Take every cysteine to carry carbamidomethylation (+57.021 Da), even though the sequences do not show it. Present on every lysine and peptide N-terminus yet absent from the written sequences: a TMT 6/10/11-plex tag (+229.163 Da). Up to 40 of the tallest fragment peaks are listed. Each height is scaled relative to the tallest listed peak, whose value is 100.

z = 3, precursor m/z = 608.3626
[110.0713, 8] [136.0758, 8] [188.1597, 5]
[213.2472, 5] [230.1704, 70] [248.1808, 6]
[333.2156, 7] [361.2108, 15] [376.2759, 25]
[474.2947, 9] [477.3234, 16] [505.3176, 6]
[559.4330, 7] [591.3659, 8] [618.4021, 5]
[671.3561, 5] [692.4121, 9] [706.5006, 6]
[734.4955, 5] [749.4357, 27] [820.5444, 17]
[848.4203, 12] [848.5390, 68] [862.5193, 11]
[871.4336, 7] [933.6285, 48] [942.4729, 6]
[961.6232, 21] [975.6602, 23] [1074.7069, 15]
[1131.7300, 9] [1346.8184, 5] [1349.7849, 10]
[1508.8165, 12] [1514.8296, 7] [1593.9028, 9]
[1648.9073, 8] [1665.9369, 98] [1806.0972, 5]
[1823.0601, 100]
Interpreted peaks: y1 +K (376.2759), y2 +E (505.3176), y3 +L (618.4021), y4 +K (975.6602), y7 +MQD (1349.7849), b1 +M (361.2108), b2 +I (474.2947), b5 +MQD (848.4203), a1 (333.2156), tag ion (230.1704)
Suggested sequence: MIMQDKLEK - 99%
Mods: only the fixed ones | Elemental formula: C72[13C]12H146N15[15N]3O21S2 | Matched intensity: 25%

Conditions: Sample organism: Homo sapiens. Conditions of this sample: material: esophageal biopsy; multiplexed: Barrett's esophagus, paired adjacent normal and non-Barrett's control biopsies. Cleaved with trypsin. Instrument | Q Exactive HF-X. Fragment m/z values are singly charged equivalents where a charge could be assigned, and as recorded otherwise.